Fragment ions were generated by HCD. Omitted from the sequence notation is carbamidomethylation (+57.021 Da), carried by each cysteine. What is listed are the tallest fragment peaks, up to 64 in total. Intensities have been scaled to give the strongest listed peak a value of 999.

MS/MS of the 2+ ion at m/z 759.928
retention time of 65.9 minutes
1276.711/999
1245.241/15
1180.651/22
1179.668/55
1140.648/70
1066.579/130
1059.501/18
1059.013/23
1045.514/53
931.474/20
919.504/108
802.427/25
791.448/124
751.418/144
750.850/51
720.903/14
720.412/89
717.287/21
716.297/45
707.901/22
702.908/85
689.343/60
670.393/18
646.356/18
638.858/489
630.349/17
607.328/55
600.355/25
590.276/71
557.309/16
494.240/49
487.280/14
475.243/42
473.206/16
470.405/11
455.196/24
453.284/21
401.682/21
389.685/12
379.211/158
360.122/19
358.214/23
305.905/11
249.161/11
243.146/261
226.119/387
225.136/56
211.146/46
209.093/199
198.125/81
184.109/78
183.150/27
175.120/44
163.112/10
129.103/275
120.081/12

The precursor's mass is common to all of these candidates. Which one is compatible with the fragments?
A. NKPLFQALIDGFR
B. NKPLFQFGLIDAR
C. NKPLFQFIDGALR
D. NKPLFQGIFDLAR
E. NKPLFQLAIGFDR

Best fit: A

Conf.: firm, 99%
Explained peaks: imm(F) at 120.081 | y1 at 175.120 | internal PL-28 at 183.150 | internal PL at 211.146 | b2-18 at 225.136 | b2-17 at 226.119 | b2 at 243.146 | internal PLF at 358.214 | y3 at 379.211 | b4 at 453.284 | y4 at 494.240 | internal PLFQA at 557.309 | b5 at 600.355 | y5 at 607.328 | y11-17^2 at 630.349 | y11^2 at 638.858 | internal PLFQAL at 670.393 | y12^2 at 702.908 | y6 at 720.412 | parent-17^2 at 751.418 | y7 at 791.448 | y8 at 919.504 | y9 at 1066.579 | b10 at 1140.648 | y10 at 1179.668 | b11-17 at 1180.651 | y11 at 1276.711